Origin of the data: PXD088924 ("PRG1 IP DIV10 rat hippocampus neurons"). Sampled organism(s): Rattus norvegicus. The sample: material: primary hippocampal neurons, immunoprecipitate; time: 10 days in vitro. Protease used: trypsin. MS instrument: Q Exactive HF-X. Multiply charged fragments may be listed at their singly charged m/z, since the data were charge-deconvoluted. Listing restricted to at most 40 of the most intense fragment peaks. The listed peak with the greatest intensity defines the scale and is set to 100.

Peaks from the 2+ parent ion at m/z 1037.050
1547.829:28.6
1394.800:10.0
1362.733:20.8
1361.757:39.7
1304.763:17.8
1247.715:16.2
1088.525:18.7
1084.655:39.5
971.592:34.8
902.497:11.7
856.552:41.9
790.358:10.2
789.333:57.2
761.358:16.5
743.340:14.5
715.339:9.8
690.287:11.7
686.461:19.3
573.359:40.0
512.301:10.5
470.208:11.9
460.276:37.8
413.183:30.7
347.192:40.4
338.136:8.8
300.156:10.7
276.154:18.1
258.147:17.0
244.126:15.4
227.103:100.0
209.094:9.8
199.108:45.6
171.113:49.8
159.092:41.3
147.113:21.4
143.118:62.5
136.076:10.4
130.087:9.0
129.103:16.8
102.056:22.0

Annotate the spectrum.
147.113 y1+, 276.154 y2+, 347.192 y3+, 460.276 y4+, 573.359 y5+, 856.552 y8+, 971.592 y9+, 1084.655 y10+, 1247.715 y11+, 1304.763 y12+, 1361.757 y13+, 1547.829 y14+, 171.113 b2+, 300.156 b3+, 129.103 y1-H2O+, 130.087 y1-NH3+, 258.147 y2-H2O+, 143.118 a2+, 199.108 EP-CO internal, 209.094 EP-H2O internal, 227.103 EP internal, 413.183 PEW internal, 690.287 PEWGGY internal, 102.056 imm(E), 136.076 imm(Y), 159.092 imm(W)

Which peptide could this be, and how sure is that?
GLEPEWGGYLDGLLLLAEK
Confidence: near certain

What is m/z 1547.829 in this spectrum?
Ion: y14+. m/z: 1547.829. Corresponds to the last 14 residues (WGGYLDGLLLLAEK), charge 1+.